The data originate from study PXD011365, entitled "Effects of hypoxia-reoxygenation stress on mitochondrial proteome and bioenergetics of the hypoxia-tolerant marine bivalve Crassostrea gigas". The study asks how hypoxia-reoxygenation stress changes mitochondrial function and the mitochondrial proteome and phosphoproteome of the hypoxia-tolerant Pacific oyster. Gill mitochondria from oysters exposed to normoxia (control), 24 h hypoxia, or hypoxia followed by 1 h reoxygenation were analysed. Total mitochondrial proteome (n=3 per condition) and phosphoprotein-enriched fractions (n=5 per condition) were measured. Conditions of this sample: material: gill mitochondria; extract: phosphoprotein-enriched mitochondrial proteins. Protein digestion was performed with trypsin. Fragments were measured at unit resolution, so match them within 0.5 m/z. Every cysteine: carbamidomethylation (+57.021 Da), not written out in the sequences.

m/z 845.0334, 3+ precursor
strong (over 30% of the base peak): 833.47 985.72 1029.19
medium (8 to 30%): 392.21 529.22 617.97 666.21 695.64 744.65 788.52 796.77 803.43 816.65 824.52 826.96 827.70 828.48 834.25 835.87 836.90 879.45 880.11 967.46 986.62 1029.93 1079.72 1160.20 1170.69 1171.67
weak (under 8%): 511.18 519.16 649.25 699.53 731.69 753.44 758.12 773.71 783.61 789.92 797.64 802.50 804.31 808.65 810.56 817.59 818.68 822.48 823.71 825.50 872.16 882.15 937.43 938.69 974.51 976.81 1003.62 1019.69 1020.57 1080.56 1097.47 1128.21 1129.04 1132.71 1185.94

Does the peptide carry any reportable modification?
No reportable modification.

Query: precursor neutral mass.
First m/z − 1.00728, then × 3: 2532.078 Da.

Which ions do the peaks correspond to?
y6 753.44 | y7 824.52 | y8 937.43 | y9 1097.47 | y10(2+) 617.97 | y11(2+) 699.53 | y13(2+) 822.48 | y14(2+) 879.45 | y16(2+) 985.72 | y17(2+) 1029.19 | y18(2+) 1079.72 | y7+i 825.50

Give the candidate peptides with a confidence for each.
{"QSCTSPDNFVYHCLANSYQNK": "99%"}

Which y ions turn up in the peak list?
y6, y7, y8, y9, y10, y11, y13, y14, y16, y17 and y18.

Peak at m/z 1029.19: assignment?
That's y17(2+) at m/z 1029.19, in other words the last 17 residues (SPDNFVYHCLANSYQNK), charge 2+.

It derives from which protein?
FZ domain-containing protein (A0A8W8JEX0), residues 67 to 87 (other genes whose proteins hold it: 2).